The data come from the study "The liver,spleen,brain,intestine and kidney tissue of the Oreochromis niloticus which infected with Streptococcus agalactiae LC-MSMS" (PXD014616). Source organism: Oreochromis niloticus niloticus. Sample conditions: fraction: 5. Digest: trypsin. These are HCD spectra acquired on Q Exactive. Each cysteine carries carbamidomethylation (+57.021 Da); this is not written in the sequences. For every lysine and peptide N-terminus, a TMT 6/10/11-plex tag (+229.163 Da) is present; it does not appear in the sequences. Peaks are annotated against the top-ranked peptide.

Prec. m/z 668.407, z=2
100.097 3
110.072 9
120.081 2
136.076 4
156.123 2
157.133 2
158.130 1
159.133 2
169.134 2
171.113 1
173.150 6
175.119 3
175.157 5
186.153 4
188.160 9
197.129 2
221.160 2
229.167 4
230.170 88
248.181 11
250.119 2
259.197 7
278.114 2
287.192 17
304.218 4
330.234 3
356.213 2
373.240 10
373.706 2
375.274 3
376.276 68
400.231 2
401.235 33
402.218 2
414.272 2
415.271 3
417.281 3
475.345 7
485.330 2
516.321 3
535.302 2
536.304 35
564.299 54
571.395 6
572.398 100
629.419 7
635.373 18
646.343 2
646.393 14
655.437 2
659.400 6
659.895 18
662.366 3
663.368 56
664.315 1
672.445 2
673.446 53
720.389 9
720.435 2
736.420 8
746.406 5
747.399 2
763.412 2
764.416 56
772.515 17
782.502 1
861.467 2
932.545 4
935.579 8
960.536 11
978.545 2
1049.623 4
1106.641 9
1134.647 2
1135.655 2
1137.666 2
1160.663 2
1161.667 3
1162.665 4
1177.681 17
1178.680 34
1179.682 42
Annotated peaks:
572.398 → y3
230.170 → cleaved tag
376.276 → y1
663.368 → b4
764.416 → b5
564.299 → b3
673.446 → y4
536.304 → a3
401.235 → b2
659.895 → precursor-NH3++
635.373 → a4
772.515 → y5
287.192 → b1
960.536 → b7
373.240 → a2
935.579 → y6
736.420 → a5
259.197 → a1
475.345 → y2
659.400 → precursor-H2O++
746.406 → b5-H2O
136.076 → immonium Y
932.545 → a7
1049.623 → y7
655.437 → y4-H2O
169.134 → int(PV-CO)
250.119 → int(NY-CO)
278.114 → int(NY)
646.343 → b4-NH3
861.467 → b6
197.129 → int(PV)
Candidate: GNYVTPVK (0.99)
Theoretical neutral mass: 1334.7964 Da | Share of listed intensity explained: 72% | Backbone bonds with an ion: 7 of 7 | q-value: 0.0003 | Protein match: Pro-cathepsin H (CTSH, A0A669EHD4) | Protein's organism: Oreochromis niloticus | Residues whose order the peaks leave open: none